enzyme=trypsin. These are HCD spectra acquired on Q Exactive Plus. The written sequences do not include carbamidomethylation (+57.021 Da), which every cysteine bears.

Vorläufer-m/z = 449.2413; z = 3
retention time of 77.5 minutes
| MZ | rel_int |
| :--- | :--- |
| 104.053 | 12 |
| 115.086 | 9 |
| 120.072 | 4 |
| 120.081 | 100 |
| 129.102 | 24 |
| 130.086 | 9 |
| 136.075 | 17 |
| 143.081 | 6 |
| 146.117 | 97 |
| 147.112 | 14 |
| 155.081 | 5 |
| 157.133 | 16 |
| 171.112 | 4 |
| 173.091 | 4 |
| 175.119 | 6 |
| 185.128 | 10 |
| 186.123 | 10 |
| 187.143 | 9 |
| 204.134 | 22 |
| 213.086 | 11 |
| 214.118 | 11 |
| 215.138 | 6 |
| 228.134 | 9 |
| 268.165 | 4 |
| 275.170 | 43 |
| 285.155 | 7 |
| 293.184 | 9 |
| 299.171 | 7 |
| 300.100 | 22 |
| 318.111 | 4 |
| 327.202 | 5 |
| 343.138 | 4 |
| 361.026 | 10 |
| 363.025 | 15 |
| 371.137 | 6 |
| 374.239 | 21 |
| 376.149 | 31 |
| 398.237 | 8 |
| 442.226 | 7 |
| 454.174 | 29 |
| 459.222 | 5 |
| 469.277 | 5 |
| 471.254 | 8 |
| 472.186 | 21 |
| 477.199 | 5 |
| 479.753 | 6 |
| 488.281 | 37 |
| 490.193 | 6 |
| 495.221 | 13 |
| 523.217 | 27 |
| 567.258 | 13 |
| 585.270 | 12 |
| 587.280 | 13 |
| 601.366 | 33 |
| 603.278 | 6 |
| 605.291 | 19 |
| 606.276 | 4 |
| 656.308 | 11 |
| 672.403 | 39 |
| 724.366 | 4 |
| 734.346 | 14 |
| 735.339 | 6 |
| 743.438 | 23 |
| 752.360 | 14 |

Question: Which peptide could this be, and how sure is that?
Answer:
  EGMATLAALNVAGK (near certain, 99%)

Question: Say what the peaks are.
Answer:
| m/z | ion |
|---|---|
| 275.17 | y3 |
| 672.40 | y7 |
| 488.28 | y5 |
| 601.37 | y6 |
| 129.10 | y1-18 |
| 743.44 | y8 |
| 300.10 | b3-18 |
| 204.13 | y2 |
| 374.24 | y4 |
| 472.19 | b5-18 |
| 147.11 | y1 |
| 585.27 | b6-18 |
| 104.05 | M immonium |
| 656.31 | b7-18 |
| 186.12 | y2-18 |
| 228.13 | int. VAG |
| 130.09 | y1-17 |
| 471.25 | y5-17 |
| 398.24 | int. ALNV |
| 299.17 | int. ALN |
| 285.16 | int. NVA |
| 490.19 | b5 |
| 371.14 | b4-18 |
| 603.28 | b6 |
| 327.20 | int. LNV |
| 318.11 | b3 |